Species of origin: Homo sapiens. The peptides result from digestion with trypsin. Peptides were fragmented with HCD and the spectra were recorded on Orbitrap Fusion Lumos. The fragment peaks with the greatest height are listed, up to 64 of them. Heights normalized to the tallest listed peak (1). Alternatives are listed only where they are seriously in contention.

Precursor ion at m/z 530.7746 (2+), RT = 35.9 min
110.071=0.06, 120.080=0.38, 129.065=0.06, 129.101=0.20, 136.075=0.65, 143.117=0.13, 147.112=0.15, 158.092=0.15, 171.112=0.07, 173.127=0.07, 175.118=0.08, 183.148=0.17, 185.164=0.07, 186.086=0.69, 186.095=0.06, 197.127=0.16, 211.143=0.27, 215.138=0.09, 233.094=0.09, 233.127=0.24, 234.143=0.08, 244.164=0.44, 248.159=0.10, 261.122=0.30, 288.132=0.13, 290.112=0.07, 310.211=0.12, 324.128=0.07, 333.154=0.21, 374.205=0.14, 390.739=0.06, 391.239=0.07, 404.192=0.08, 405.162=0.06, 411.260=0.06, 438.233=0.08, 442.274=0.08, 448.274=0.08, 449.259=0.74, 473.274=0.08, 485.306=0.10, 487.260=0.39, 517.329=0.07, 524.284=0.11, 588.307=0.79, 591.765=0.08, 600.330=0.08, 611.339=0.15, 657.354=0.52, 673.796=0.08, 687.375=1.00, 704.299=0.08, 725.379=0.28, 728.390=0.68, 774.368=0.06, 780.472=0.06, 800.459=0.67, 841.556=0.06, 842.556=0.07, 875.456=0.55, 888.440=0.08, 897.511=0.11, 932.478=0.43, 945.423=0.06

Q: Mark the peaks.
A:
147.11: y1
244.16: y2
485.31: y4
600.33: y5
657.35: y6
728.39: y7
875.46: y8
438.23: y8^2+
932.48: y9
129.07: b1
186.09: b2
333.15: b3
404.19: b4
704.30: b7
129.10: y1-18
158.09: a2
120.08: Imm-F

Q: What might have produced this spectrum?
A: [Carbamidomethyl]-AGFAGDQIPK, 85% or something else, 15%

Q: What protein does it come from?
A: Beta-centractin (ACTR1B, P42025), residues 23 to 32 (shared; other genes: 1).

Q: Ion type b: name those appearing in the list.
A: b1, b2, b3, b4 and b7.

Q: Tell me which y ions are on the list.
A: y1, y2, y4, y5, y6, y7, y8 and y9.

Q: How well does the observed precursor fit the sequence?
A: From the calculated m/z, 530.7747, an error of -0.2 ppm follows.